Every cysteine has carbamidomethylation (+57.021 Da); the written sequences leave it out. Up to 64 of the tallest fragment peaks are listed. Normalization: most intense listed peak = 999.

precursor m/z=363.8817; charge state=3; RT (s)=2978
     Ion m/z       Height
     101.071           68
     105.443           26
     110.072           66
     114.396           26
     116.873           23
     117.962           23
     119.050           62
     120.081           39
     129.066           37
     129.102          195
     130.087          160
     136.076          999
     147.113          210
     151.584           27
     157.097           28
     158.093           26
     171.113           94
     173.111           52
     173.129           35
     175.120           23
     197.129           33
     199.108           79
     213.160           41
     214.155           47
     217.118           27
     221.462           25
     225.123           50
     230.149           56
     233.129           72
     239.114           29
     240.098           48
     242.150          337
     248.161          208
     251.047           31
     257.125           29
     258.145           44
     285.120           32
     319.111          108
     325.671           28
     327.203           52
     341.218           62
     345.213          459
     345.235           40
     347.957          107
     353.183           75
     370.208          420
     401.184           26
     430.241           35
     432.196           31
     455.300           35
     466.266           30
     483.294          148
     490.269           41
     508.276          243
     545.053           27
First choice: LQQLVYPTK, very strong
PTMs: none
Error: +0.3 ppm
Bond coverage: 7 of 8
Residues the ladder does not order: L1-Q2
Identified fragments: 147.113 [y(1)+] | 248.161 [y(2)+] | 345.213 [y(3)+] | 173.111 [y(3)++] | 508.276 [y(4)+] | 242.150 [b(2)+] | 370.208 [b(3)+] | 483.294 [b(4)+] | 129.102 [y(1)-H2O+] | 130.087 [y(1)-NH3+] | 230.149 [y(2)-H2O+] | 327.203 [y(3)-H2O+] | 490.269 [y(4)-H2O+] | 225.123 [b(2)-NH3+] | 353.183 [b(3)-NH3+] | 466.266 [b(4)-NH3+] | 214.155 [a(2)+] | 455.300 [a(4)+] | 171.113 [int(PT-CO)] | 199.108 [int(PT)] | 213.160 [int(LV)] | 257.125 [int(QQ)] | 341.218 [int(QLV)] | 101.071 [Q immonium] | 136.076 [Y immonium]

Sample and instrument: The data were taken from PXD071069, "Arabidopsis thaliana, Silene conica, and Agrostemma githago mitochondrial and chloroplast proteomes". The study asks how loss of mitochondrial tRNA and ribosomal protein genes has reshaped the mitochondrial translation machinery, by comparing proteomes of purified mitochondria, purified chloroplasts and total leaf tissue across flowering plants with different mitochondrial gene content. Two biological replicates were taken per species and sample type. This subset holds the Arabidopsis thaliana purified chloroplast replicates. Proteins were subjected to digestion with trypsin. The instrument was Q Exactive HF, and the fragmentation method was HCD.